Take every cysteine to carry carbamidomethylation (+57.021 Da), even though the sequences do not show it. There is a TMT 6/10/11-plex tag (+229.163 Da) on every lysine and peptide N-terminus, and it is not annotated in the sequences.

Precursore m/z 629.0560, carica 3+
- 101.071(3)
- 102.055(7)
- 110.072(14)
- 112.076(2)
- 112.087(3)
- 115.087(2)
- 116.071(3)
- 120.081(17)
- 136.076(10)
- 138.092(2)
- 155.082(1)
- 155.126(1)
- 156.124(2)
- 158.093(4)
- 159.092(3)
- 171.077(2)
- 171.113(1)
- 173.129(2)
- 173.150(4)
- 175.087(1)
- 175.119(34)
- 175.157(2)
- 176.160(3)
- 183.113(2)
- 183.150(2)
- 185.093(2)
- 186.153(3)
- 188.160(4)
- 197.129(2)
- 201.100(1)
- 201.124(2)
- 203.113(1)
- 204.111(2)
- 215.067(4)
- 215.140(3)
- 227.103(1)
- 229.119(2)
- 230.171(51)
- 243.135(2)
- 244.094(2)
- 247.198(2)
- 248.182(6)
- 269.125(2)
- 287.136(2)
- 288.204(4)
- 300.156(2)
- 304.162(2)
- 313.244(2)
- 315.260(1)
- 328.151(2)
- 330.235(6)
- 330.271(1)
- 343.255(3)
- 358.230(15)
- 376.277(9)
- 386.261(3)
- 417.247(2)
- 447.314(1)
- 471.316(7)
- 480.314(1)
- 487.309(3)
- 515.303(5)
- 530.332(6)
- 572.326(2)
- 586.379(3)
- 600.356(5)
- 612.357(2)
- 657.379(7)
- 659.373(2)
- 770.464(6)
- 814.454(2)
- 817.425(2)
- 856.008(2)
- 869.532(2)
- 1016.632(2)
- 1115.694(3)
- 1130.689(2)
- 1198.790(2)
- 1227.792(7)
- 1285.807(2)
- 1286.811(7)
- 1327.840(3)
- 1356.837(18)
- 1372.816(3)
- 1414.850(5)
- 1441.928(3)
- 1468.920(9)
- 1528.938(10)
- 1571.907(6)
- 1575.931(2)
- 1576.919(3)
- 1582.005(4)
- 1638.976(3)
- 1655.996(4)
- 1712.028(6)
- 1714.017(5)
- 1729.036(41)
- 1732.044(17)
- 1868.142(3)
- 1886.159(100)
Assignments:
- y1 +R, 175.119
- y2 +E, 304.162
- y3 +L, 417.247
- y4 +L, 530.332
- y5 +E, 659.373
- y6 +K, 1016.632
- y7 +V, 1115.694
- y9 +GL, 1285.807
- y10 +E, 1414.850
- b1 +Q, 358.230
- b2 +I, 471.316
- b3 +E, 600.356
- b4 +G, 657.379
- b5 +L, 770.464
- b6 +V, 869.532
- b9 +KEL, 1468.920
- b10 +L, 1582.005
- y1-17, 158.093
- y2-17, 287.136
- a1, 330.235
- int(IEG), 300.156
- int(VKE), 586.379
- imm(Q), 101.071
- imm(E), 102.055
- imm(R-17), 112.087
- tag ion, 230.171
Peptide call: QIEGLVKELLER
Certainty: 99%
PTMs: only the fixed ones
Elemental formula: C79[13C]8H151N19[15N]2O24
Precursor error: +0.6 ppm
Matched intensity: 32%
Cleavages seen: 11 of 11

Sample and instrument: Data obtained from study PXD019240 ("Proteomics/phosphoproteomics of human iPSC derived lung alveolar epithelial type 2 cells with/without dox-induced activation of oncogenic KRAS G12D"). The sample under study is from Homo sapiens. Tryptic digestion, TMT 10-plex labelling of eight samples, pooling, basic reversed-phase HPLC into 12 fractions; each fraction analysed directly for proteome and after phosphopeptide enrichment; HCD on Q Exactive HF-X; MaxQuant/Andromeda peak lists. Sample details: strain: iPSC line with NKX2-1 GFP and SFTPC tdTomato reporters; material: iPSC-derived alveolar epithelial type 2 cells; genotype: doxycycline-inducible KRAS G12D in AAVS1; extract: whole proteome; tmt mix: doxycycline vs vehicle. Peptides were produced with trypsin as the protease. Instrument used: Q Exactive HF-X. Note that fragments of known charge are reported as if singly charged.